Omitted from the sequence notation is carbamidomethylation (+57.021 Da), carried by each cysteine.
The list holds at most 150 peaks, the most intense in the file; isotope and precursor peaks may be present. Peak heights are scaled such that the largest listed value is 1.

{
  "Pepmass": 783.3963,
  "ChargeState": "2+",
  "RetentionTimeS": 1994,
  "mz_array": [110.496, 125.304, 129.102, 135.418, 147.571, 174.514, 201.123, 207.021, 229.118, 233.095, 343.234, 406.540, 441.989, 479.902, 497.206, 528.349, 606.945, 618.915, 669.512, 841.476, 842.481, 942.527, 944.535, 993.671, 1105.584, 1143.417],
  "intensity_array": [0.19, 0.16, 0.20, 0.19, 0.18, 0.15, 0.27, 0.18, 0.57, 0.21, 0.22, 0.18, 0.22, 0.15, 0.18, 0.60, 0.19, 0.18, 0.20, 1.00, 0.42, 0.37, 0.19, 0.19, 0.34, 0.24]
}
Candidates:
- VEMTYTPTN(deam)GKPVK: probable, 90%
Modifications: deamidation on N9
Theoretical neutral mass: 1564.7807 Da
Precursor error: -1.7 ppm
Share of listed intensity explained: 61%
Bonds covered: 6 of 13
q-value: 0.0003
Source protein: Isocitrate dehydrogenase [NADP] (IDH1, A0A671YFF8)
Measured neutral mass: 1564.778 Da
Peak annotations: 841.476 -> y8, 528.349 -> y5, 229.118 -> b2, 842.481 -> y8 M+1, 942.527 -> y9, 1105.584 -> y10, 201.123 -> a2, 343.234 -> y3, 233.095 -> internal MT, 129.102 -> y1-H2O, 497.206 -> internal MTYT

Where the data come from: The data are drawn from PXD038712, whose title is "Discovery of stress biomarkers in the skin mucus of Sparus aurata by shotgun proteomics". The sample was sourced from Sparus aurata. Conditions of this sample: material: skin mucus; treatment: hypoxia. Protease: trypsin. MS used: Q Exactive.